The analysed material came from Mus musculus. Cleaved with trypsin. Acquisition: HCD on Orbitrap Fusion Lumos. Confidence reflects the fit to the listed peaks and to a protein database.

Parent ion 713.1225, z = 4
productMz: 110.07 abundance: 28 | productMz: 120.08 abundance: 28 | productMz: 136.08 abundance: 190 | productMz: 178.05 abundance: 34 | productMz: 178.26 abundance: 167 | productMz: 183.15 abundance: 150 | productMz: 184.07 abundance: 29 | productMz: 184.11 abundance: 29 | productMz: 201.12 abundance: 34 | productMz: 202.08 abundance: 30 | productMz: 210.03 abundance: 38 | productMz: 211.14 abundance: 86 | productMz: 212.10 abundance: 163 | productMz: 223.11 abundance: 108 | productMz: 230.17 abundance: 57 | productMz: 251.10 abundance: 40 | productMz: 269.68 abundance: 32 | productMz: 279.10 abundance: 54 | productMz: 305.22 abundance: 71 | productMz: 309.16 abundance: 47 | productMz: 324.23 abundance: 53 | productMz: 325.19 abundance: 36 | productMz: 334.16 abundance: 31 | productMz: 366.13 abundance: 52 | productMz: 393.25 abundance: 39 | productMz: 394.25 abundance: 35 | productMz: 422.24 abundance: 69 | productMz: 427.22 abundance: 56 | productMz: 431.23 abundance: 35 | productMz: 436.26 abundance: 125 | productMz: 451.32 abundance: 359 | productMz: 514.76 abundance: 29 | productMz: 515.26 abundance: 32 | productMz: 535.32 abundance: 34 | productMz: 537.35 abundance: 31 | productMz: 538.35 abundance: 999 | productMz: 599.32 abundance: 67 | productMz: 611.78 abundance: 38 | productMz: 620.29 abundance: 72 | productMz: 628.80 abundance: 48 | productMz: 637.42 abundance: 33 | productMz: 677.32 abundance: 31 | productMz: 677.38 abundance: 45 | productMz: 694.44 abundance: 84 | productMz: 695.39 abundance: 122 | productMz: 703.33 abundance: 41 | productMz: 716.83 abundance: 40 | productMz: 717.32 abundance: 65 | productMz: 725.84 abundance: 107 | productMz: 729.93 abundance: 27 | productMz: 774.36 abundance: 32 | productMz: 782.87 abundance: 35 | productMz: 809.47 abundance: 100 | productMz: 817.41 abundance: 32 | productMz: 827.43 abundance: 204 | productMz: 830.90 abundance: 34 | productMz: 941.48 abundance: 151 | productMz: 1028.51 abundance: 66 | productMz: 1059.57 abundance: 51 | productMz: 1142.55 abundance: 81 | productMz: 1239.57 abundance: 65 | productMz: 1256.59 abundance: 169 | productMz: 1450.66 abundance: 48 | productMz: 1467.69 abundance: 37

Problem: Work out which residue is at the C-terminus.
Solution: Lysine, K.

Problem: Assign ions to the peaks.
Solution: 451.32 is y_1 +K[TMTpro]; 538.35 is y_2 +S; 269.68 is y_2++; 637.42 is y_3 +V; 694.44 is y_4 +G; 809.47 is y_5 +D; 1059.57 is y_7 +SY; 436.26 is b_1 +[TMTpro]-M; 599.32 is b_2 +Y; 827.43 is b_4 +DL; 941.48 is b_5 +N; 1028.51 is b_6 +S; 1142.55 is b_7 +N; 1256.59 is b_8 +N; 1467.69 is b_10 +PN; 1239.57 is b_8-NH3; 1450.66 is b_10-NH3; 183.15 is internal PI-CO; 184.07 is internal NS-H2O; 184.11 is internal NP-CO; 201.12 is internal IS; 202.08 is internal NS; 211.14 is internal PI; 212.10 is internal NP; 223.11 is internal SY-CO; 251.10 is internal SY; 279.10 is internal YD; 309.16 is internal PNP; 324.23 is internal PII; 325.19 is internal NPI; 366.13 is internal SYD; 422.24 is internal PNPI; 535.32 is internal PNPII; 136.08 is imm Y; 305.22 is whole tag

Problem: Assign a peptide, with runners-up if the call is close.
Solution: [TMTpro]-MYDLNSNNPNPIISYDGVSK[TMTpro] - confident, 99%

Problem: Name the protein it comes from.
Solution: Target of rapamycin complex subunit LST8 (Mlst8, Q9DCJ1), residues 67 to 86.